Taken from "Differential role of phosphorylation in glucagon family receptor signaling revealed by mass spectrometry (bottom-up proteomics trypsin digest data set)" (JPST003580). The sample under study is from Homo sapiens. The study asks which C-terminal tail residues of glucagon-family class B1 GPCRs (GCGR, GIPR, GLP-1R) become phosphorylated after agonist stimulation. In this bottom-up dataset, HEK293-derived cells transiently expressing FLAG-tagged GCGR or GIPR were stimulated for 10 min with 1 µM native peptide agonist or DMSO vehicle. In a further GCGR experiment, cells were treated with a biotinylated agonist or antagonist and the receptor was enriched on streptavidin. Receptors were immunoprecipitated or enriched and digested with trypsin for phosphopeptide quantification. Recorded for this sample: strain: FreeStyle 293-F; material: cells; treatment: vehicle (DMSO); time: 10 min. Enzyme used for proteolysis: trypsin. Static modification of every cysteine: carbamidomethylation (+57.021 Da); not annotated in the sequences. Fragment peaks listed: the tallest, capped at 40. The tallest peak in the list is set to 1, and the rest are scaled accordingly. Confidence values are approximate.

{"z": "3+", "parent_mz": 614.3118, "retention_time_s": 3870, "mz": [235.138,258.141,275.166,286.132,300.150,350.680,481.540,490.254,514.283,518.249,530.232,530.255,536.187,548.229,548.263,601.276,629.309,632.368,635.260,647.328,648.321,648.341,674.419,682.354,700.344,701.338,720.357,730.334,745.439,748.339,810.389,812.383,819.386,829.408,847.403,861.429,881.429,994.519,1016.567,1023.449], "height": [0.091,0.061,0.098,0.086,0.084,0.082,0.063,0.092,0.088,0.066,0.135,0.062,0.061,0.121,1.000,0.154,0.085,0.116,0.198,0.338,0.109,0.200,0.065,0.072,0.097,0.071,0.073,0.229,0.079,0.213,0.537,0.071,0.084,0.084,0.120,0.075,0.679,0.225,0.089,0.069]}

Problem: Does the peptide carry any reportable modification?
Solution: None to report.

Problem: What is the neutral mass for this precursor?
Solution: 1839.914 Da, from (m/z − 1.00728) × 3.

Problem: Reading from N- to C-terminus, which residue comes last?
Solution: Lysine, symbol K.

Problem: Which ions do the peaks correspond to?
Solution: y(2) (275.166); y(5) (548.263); y(6) (647.328); y(7) (810.389); y(8) (881.429); y(9) (994.519); b(5) (514.283); b(6) (629.309); b(7) (700.344); y(2)-NH3 (258.141); y(5)-H2O (530.255); b(8)-H2O (829.408)

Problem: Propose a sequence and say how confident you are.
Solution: VLSDVDAFIAYVGTDQK
Chance of being right: 99%